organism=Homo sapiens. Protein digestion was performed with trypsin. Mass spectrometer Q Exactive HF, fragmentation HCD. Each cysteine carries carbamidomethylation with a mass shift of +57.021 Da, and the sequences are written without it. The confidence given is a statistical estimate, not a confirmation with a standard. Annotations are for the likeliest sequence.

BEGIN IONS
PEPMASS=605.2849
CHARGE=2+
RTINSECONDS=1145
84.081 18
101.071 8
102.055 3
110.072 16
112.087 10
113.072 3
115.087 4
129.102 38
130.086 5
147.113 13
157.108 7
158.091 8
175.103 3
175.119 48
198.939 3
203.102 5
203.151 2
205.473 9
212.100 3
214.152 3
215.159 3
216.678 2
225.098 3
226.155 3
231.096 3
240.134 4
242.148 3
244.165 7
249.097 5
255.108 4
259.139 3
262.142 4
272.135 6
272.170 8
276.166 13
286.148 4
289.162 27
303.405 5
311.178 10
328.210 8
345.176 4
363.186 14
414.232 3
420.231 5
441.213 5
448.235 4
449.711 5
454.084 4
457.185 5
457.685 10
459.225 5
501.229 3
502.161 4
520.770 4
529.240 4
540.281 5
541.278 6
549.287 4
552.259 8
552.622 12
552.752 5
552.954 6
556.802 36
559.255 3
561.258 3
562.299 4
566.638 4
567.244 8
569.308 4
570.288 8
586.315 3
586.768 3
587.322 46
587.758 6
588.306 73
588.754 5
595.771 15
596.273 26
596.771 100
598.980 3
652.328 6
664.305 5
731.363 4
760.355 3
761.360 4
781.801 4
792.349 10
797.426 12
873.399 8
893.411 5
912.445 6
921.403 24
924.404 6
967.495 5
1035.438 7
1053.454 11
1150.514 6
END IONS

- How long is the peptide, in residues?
  9 residues in total.

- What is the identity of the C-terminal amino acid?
  That is arginine (R).

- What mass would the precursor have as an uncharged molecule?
  1208.555 Da [(m/z − 1.00728) × 2].

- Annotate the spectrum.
  175.119 y(1) +R
289.162 y(2) +N
924.404 y(7)
1053.454 y(8) +E
286.148 b(2) +RE
501.229 b(4) +SQ
664.305 b(5) +Y
792.349 b(6) +Q
921.403 b(7) +E
1035.438 b(8) +N
157.108 y(1)-18
158.091 y(1)-17
272.135 y(2)-17
529.240 y(4)-17
893.411 a(7)
596.273 precursor-18^2
596.771 precursor-17^2
101.071 imm(Q)
102.055 imm(E)
112.087 imm(R-17)

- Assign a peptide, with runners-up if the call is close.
    RESQYQENR - confident